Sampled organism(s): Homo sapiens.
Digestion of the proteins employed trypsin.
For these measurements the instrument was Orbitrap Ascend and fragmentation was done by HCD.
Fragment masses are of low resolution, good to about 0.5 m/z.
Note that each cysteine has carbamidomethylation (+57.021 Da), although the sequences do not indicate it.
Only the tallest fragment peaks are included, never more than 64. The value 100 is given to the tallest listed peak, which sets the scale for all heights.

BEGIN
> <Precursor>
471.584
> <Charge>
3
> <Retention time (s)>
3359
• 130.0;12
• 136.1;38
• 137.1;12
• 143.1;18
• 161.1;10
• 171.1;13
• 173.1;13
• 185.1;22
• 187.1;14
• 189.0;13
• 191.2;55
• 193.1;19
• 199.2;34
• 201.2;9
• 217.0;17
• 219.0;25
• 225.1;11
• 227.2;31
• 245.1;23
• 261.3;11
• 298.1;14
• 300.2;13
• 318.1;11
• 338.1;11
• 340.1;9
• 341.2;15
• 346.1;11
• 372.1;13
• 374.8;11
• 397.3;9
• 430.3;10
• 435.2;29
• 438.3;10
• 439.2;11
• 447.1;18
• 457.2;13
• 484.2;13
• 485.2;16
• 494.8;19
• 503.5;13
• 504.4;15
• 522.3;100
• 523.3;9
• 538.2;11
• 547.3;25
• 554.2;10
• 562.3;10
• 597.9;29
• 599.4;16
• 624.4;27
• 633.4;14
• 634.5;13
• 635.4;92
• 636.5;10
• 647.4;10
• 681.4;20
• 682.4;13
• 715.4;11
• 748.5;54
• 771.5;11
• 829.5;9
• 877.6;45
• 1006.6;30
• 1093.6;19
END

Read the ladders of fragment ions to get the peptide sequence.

The precursor ion (m/z 471.584, charge 3+) has a neutral mass of 1411.730 Da.

The y ladder begins at 19.018 (water plus a proton) and is read from the C-terminus:
y? 185.1: +166.1 = unidentified residues
y? 298.1: +113.0 = L/I
y? 435.2: +137.1 = H
y? 522.3: +87.1 = S
y? 635.4: +113.1 = L/I
y? 748.5: +113.1 = L/I
y? 877.6: +129.1 = E
y? 1006.6: +129.0 = E
y? 1093.6: +87.0 = S
Delta (MH+ - last y): 319.1 = a gap that may be R + Y (this step gives no order)

Combined: {319.1}SEELLSHL{166.1}. These steps give only the mass of each gap. Each L may be isoleucine.

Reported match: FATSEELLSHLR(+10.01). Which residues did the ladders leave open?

319.1: FAT, 319.153 by calculation
166.1: R(+10.01), 166.109 by calculation
Whole peptide: calculated 1411.733 Da, measured 1411.730.

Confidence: 0.99
Ion assignments:
* 185.1 = y1
* 191.2 = a2
* 201.2 = b2-H2O
* 219.0 = b2
* 298.1 = y2
* 374.8 = y6++
* 435.2 = y3
* 522.3 = y4
* 523.3 = y4 isotope
* 547.3 = y9++
* 597.9 = y10++
* 633.4 = y11++
* 635.4 = y5
* 636.5 = y5 isotope
* 748.5 = y6
* 877.6 = y7
* 1006.6 = y8
* 1093.6 = y9